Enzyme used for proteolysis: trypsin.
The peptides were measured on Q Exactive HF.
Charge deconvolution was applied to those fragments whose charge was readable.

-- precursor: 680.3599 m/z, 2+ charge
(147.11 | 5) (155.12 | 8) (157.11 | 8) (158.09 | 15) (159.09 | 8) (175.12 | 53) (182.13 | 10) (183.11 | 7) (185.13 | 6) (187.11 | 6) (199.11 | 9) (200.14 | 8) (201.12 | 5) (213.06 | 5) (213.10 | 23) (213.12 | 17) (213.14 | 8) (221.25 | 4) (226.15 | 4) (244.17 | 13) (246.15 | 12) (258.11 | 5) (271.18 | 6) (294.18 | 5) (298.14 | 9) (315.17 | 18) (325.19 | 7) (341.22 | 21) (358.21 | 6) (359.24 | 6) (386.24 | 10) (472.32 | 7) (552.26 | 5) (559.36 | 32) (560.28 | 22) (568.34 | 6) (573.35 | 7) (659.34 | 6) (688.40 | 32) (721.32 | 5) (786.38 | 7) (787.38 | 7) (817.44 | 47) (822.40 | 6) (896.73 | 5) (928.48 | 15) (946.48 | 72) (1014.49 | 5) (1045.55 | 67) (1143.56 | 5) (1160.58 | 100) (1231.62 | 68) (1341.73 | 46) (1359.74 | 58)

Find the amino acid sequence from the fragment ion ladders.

The precursor at m/z 680.3599, charge 2+, has a neutral mass of 1358.705 Da.

y-ion ladder, read starting at the C-terminus, from H2O plus a proton (19.018):
y1 175.12: +156.10 = R
y3 359.24: +184.12 = possibly A + L/I (order not shown)
y4 472.32: +113.08 = L/I
y5 559.36: +87.04 = S
y6 688.40: +129.04 = E
y7 817.44: +129.04 = E
y8 946.48: +129.04 = E
y9 1045.55: +99.07 = V
y10 1160.58: +115.03 = D
y11 1231.62: +71.04 = A
Difference between MH+ and the last y ion: 128.09 = K

We read the b series from the N-terminus, starting from a proton (1.007):
b2 200.14: +199.13 = possibly A + K (order not shown)
b3 315.17: +115.03 = D

From these steps alone: KADVEEESL<gap 184.12>R. Read L as L or I.

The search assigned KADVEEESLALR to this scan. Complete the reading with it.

- AL: calculated 184.121, observed 184.12
The peptide's calculated mass is 1358.704 Da.

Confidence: high, 99%
Matched peaks:
| m/z | ion |
|---|---|
| 175.12 | y1 |
| 359.24 | y3 |
| 472.32 | y4 |
| 559.36 | y5 |
| 688.40 | y6 |
| 817.44 | y7 |
| 946.48 | y8 |
| 1045.55 | y9 |
| 1160.58 | y10 |
| 1231.62 | y11 |
| 200.14 | b2 |
| 315.17 | b3 |
| 157.11 | y1-18 |
| 158.09 | y1-17 |
| 271.18 | y2-17 |
| 928.48 | y8-18 |
| 1143.56 | y10-17 |
| 182.13 | b2-18 |
| 183.11 | b2-17 |
| 298.14 | b3-17 |
| 185.13 | LA internal |
| 201.12 | SL internal |